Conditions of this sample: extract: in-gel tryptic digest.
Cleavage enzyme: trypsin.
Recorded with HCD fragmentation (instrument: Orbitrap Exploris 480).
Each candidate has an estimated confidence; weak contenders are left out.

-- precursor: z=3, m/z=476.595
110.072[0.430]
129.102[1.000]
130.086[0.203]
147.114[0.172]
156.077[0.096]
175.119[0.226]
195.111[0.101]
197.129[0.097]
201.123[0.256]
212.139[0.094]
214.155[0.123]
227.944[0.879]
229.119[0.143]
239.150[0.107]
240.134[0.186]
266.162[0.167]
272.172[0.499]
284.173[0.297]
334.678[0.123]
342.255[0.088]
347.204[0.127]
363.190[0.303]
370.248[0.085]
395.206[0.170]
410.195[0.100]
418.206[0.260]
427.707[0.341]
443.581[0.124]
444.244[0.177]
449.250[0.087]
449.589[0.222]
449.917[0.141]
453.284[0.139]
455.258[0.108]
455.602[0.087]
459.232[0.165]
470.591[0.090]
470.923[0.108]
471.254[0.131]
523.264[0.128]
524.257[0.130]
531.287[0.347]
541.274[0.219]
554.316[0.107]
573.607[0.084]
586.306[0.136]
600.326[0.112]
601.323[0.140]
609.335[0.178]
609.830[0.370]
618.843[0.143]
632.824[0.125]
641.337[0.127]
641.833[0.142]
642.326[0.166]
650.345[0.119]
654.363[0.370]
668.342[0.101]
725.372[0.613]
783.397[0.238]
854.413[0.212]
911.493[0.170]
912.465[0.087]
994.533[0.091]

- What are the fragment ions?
  147.114 = y1, 284.173 = y2, 541.274 = y4, 654.363 = y5, 783.397 = y6, 911.493 = y7, 586.306 = y9++, 650.345 = y10++, 370.248 = b3, 641.337 = b10++, 129.102 = y1-H2O, 130.086 = y1-NH3, 266.162 = y2-H2O, 395.206 = y3-H2O, 523.264 = y4-H2O, 994.533 = y8-CH4SO, 554.316 = y9-CH4SO++, 641.833 = y10-NH3++, 239.150 = b2-H2O, 240.134 = b2-NH3, 453.284 = b4-CH4SO, 632.824 = b10-NH3++, 342.255 = a3, 470.591 = precursor-H2O+++, 470.923 = precursor-NH3+++, 110.072 = H immonium, 471.254 = precursor-NH3+++ iso1

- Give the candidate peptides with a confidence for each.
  {"KQIM[Oxidation]KEIQEHK": "confident, 99%"}

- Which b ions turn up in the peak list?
  b3 and b10.

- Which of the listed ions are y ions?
  y1, y2, y4, y5, y6, y7, y9 and y10.